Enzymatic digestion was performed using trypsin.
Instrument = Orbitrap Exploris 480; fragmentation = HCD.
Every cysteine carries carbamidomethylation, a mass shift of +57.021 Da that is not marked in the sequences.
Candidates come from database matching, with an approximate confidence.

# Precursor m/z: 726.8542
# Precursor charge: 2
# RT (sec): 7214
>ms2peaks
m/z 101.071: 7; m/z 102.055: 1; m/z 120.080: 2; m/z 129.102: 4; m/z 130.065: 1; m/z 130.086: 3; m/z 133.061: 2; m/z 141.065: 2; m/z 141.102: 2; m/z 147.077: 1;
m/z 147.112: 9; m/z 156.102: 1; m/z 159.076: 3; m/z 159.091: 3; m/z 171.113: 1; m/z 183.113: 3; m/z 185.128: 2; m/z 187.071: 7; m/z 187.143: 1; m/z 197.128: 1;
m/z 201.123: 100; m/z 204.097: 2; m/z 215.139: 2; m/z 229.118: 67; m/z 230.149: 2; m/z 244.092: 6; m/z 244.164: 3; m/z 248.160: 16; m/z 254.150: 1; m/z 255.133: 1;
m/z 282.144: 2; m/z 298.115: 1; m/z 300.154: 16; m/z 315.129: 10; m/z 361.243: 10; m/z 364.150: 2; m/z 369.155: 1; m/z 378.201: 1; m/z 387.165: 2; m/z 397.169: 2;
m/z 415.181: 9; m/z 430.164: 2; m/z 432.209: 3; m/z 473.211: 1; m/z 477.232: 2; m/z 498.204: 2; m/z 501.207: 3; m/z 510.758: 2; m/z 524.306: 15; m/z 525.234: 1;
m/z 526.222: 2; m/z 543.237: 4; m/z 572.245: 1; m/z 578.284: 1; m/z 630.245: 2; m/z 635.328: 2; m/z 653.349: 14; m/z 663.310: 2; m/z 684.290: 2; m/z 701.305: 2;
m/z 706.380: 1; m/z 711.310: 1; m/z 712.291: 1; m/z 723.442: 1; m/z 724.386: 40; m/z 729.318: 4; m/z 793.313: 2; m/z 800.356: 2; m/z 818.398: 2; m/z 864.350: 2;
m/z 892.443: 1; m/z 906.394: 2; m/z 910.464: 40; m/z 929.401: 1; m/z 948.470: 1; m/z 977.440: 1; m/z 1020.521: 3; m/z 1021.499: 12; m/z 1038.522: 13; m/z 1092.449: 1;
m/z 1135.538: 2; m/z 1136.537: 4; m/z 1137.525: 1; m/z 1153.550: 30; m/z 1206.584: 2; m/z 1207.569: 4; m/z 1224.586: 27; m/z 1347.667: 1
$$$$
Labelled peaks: [(147.11, "y_1 +K"), (248.16, "y_2 +T"), (361.24, "y_3 +L"), (524.31, "y_4 +Y"), (653.35, "y_5 +E"), (724.39, "y_6 +A"), (910.46, "y_7 +W"), (1038.52, "y_8 +Q"), (1153.55, "y_9 +D"), (1224.59, "y_10 +A"), (229.12, "b_2 +DL"), (300.15, "b_3 +A"), (415.18, "b_4 +D"), (543.24, "b_5 +Q"), (729.32, "b_6 +W"), (800.36, "b_7 +A"), (929.40, "b_8 +E"), (129.10, "y_1-H2O"), (130.09, "y_1-NH3"), (230.15, "y_2-H2O"), (706.38, "y_6-H2O"), (1020.52, "y_8-H2O"), (1021.50, "y_8-NH3"), (510.76, "y_8-H2O++"), (1135.54, "y_9-H2O"), (1206.58, "y_10-H2O"), (1207.57, "y_10-NH3"), (282.14, "b_3-H2O"), (397.17, "b_4-H2O"), (525.23, "b_5-H2O"), (711.31, "b_6-H2O"), (712.29, "b_6-NH3"), (201.12, "a_2"), (159.08, "AD-CO internal"), (185.13, "LA internal"), (187.07, "AD internal"), (187.14, "LT-CO internal"), (197.13, "LT-H2O internal"), (215.14, "LT internal"), (244.09, "DQ internal"), (315.13, "ADQ internal"), (364.15, "AEY internal"), (369.16, "WAE-H2O internal"), (378.20, "YLT internal"), (387.17, "WAE internal"), (477.23, "AEYL internal"), (501.21, "ADQW internal"), (101.07, "Q immonium"), (102.06, "E immonium"), (159.09, "W immonium")]
Match: DLADQWAEYLTK - near certain, 99%
Chemical formula: C66H97N15O22
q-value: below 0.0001
Precursor neutral mass: 1451.694 Da
Stretches of unproven order: D1-L2